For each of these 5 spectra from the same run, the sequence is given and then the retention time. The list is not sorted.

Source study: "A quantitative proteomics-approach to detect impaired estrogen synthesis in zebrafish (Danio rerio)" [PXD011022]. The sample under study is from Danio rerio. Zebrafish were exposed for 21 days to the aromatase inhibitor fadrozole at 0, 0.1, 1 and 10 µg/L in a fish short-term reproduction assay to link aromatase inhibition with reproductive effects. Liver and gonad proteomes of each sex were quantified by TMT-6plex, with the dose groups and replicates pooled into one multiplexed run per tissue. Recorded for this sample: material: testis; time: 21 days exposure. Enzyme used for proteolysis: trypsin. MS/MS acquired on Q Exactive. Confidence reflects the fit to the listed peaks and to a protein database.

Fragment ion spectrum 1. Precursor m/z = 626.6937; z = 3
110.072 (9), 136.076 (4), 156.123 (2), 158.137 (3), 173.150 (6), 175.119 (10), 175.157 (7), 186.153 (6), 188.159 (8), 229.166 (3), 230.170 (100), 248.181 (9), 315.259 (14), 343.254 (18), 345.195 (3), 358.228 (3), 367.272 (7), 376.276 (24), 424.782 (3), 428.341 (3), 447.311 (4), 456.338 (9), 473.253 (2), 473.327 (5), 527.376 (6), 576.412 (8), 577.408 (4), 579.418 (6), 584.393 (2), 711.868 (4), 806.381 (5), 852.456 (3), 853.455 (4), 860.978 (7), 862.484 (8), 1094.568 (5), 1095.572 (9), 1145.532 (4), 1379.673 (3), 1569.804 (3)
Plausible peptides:
1) [TMT6plex]-IIAGGNC[Carbamidomethyl]DDK[TMT6plex]K[TMT6plex] (prob. 99%)
Peak annotations: 230.170 tag ion | 315.259 a1 | 343.254 b1 | 367.272 y2++ | 376.276 y1 | 424.782 y3++ | 428.341 a2 | 456.338 b2 | 527.376 b3 | 584.393 b4 | 711.868 y9++ | 1145.532 b9
RT (min): 19.2

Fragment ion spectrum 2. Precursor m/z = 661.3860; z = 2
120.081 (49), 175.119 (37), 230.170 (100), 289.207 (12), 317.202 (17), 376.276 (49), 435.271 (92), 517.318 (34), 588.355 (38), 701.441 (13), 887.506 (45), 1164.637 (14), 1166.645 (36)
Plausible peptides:
1) [TMT6plex]-SVTAIADFIR (prob. 99%)
Peak annotations: 120.081 imm(F) | 175.119 y1 | 230.170 tag ion | 289.207 a1 | 317.202 b1 | 435.271 y3 | 517.318 b3 | 588.355 b4 | 701.441 b5 | 887.506 b7
RT (min): 71.1

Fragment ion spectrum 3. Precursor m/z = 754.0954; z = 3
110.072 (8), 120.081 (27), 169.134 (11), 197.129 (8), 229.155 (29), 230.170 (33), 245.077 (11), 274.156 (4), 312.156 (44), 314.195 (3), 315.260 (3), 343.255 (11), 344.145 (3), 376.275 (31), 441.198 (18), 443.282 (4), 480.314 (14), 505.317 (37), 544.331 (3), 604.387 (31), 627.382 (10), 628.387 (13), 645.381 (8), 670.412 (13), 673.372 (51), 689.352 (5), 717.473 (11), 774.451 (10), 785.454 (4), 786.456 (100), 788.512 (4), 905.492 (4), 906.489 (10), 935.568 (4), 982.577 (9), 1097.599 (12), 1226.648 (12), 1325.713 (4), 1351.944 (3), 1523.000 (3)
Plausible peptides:
1) [TMT6plex]-INSELPVDEVFAIVEK[TMT6plex] (prob. 99%)
Peak annotations: 120.081 imm(F) | 169.134 internal-PV-CO | 197.129 internal-PV | 230.170 tag ion | 245.077 internal-DE | 312.156 internal-PVD | 315.260 a1 | 343.255 b1 | 344.145 internal-VDE | 376.275 y1 | 441.198 internal-PVDE | 505.317 y2 | 544.331 b3 | 604.387 y3 | 645.381 a4 | 673.372 b4 | 717.473 y4 | 785.454 y12-H2O++ | 786.456 b5 | 788.512 y5 | 935.568 y6 | 982.577 b7 | 1097.599 b8 | 1226.648 b9 | 1325.713 b10
RT (min): 120.3

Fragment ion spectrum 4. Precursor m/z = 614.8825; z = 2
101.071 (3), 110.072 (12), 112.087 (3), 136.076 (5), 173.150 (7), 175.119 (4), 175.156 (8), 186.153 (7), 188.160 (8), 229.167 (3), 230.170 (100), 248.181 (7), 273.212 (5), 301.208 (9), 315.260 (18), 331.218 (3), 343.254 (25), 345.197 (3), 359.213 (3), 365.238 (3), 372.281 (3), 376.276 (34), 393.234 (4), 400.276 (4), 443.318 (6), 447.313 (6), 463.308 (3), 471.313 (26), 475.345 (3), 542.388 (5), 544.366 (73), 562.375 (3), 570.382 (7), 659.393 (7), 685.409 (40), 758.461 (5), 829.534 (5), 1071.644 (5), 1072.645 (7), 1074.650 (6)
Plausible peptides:
1) [TMT6plex]-LQVDPAK[TMT6plex] (prob. 99%)
Peak annotations: 101.071 imm(Q) | 230.170 tag ion | 315.260 a1 | 343.254 b1 | 376.276 y1 | 443.318 a2 | 447.313 y2 | 471.313 b2 | 542.388 a3 | 544.366 y3 | 570.382 b3 | 659.393 y4 | 685.409 b4 | 758.461 y5
RT (min): 22.2

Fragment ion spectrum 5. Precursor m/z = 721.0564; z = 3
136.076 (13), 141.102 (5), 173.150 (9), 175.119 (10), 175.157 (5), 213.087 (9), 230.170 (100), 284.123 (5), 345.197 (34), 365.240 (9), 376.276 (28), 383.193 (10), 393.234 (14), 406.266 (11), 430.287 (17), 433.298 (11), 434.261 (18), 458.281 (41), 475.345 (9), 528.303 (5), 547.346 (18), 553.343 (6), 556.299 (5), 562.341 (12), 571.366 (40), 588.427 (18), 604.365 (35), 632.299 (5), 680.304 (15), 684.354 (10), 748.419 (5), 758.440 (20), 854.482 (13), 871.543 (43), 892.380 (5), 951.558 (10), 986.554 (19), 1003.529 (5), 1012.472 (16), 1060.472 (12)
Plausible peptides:
1) [TMT6plex]-YYAGWADK[TMT6plex]WEGK[TMT6plex] (prob. 99%)
Peak annotations: 136.076 imm(Y) | 230.170 tag ion | 365.240 a1 | 376.276 y1 | 393.234 b1 | 433.298 y2 | 528.303 a2 | 553.343 y5++ | 556.299 b2 | 562.341 y3 | 684.354 b4 | 748.419 y4
RT (min): 60.5